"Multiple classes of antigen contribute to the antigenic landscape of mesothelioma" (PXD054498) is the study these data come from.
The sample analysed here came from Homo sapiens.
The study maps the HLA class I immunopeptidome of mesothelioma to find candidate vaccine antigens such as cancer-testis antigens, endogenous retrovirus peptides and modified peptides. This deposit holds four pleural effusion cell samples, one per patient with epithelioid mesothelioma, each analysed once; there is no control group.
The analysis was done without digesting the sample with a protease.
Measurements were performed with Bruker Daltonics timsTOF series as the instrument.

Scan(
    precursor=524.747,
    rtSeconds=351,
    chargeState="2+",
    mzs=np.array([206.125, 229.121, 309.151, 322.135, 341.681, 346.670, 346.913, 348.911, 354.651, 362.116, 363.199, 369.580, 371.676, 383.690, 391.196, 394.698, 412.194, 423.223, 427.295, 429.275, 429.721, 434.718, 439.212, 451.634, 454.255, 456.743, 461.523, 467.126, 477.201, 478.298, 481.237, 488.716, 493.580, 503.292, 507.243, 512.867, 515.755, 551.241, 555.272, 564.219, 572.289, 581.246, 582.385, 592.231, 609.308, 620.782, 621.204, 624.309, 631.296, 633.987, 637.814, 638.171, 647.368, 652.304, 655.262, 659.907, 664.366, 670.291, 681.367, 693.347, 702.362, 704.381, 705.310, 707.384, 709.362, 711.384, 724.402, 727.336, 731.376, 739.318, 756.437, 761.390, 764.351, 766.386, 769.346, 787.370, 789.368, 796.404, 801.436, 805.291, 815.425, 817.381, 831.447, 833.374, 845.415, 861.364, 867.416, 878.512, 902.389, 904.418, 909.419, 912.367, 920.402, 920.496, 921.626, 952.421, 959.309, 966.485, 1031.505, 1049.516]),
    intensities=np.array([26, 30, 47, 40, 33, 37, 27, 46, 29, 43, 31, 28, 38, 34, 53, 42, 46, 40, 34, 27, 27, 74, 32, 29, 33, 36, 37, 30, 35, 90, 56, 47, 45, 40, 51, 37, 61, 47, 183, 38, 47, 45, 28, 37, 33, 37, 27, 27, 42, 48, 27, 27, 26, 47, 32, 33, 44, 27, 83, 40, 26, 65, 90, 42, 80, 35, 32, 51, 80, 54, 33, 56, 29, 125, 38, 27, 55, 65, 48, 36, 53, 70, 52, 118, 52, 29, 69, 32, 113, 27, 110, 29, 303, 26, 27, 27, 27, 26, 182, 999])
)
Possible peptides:
- KSQLDHGTY, 0.90
Modified residues: none
Elemental formula: C45H69N13O16
From protein: BLOC-2 complex member HPS5 (HPS5, Q9UPZ3)
Protein positions: 402-410
Precursor neutral mass: 1047.479 Da
Fragment ions:
920.402,y(8)
555.272,b(5)-NH3
766.386,b(7)
833.374,y(7)
902.389,y(8)-H2O
705.310,y(6)
681.367,a(6)
709.362,b(6)
867.416,b(8)
515.755,p-H2O²⁺
572.289,b(5)
322.135,y(3)-H2O
592.231,y(5)
346.670,b(6)-NH3²⁺
477.201,y(4)
383.690,b(7)²⁺